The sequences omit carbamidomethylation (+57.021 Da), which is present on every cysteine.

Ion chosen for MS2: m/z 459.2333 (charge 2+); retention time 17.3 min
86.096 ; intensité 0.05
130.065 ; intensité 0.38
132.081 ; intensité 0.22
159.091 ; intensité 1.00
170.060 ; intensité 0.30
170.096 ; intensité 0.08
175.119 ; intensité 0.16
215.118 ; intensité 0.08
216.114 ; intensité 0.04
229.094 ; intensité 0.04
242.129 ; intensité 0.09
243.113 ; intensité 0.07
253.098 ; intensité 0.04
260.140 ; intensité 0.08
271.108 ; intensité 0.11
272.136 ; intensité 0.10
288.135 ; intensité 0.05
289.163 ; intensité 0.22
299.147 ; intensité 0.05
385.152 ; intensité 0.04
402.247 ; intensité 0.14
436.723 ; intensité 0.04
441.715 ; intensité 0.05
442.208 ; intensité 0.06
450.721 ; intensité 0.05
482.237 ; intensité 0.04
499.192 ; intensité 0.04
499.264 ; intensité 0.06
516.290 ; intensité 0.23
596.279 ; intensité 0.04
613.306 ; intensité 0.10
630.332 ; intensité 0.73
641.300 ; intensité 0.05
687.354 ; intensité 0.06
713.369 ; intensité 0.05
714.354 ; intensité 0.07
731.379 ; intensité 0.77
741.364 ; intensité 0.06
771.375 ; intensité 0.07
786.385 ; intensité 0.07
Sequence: WTNNINR (confident)
Mods: none
Matched intensity: 67%
Cleavages seen: 6 of 6
Protein: Acetyl-coenzyme A carboxylase carboxyl transferase subunit beta, chloroplastic (accD, P18823)
Location: 77-83
Taxon: Pisum sativum
Residues the ladder does not order: none
Assignments: immonium L/I 86.096; immonium W 159.091; y1 175.119; int(NN) 229.094; a2 260.140; y2-NH3 272.136; b2 288.135; y2 289.163; b3-NH3 385.152; y3 402.247; precursor-NH3 2+ 450.721; b4-NH3 499.192; y4-NH3 499.264; y4 516.290; y5-NH3 613.306; y5 630.332; y6-H2O 713.369; y6-NH3 714.354; y6 731.379

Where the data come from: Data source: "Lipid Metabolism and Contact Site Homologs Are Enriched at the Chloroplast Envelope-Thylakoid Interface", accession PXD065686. Biological source: Lathyrus oleraceus. Sample details: material: chloroplast membrane fraction; extract: sucrose gradient membrane fraction, in-gel tryptic digest. Protein digestion was performed with trypsin. Instrument: Orbitrap Eclipse.